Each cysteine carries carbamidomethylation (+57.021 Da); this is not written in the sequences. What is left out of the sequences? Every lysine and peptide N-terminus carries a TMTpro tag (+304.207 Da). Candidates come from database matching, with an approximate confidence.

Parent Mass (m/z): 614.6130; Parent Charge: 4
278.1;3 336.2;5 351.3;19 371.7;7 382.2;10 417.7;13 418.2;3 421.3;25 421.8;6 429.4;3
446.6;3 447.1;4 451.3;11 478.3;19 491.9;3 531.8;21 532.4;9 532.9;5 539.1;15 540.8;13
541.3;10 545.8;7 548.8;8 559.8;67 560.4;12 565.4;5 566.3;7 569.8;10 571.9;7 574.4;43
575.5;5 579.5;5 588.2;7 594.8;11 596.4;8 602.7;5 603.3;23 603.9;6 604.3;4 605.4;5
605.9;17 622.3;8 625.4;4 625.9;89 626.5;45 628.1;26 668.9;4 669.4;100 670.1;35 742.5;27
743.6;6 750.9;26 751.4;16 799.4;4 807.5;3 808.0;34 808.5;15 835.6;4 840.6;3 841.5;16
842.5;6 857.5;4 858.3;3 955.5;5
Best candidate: LGVPAVNYSPGNPLLAHK
ID confidence: firm
Could also be: -
Modifications: only the fixed ones
Elemental formula: C101[13C]14H185N25[15N]4O29
Theoretical neutral mass: 2454.4244 Da
Precursor mass error: -0.6 ppm
Explained intensity: 55%
Bond coverage: 9 of 17
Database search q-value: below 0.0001
Protein match: Succinyl-diaminopimelate desuccinylase (KY5_5245, A0A291QFM9)
Protein positions: 319-336
Precursor neutral mass: 2454.423 Da
Residues the ladder does not order: G2-V3, P4-A5, P10-G11, N12-H17
Ions assigned: 451.3 [y1+]; 548.8 [y7++]; 625.9 [y9++]; 417.7 [y9+++]; 669.4 [y10++]; 750.9 [y11++]; 808.0 [y12++]; 539.1 [y12+++]; 857.5 [y13++]; 628.1 [y15+++]; 418.2 [b1+]; 574.4 [b3+]; 742.5 [b5+]; 841.5 [b6+]; 955.5 [b7+]; 559.8 [b8++]; 603.3 [b9++]; 575.5 [b3+ iso1]; 743.6 [b5+ iso1]

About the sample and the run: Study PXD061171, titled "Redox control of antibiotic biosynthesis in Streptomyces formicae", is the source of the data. Sample: Streptomyces formicae. The sample: material: whole-cell biomass; medium: SFM agar; time: 5 days growth. Protein cleavage by trypsin. Note that the data were acquired on Orbitrap Eclipse with CID fragmentation. Fragment tolerance: 0.5 m/z.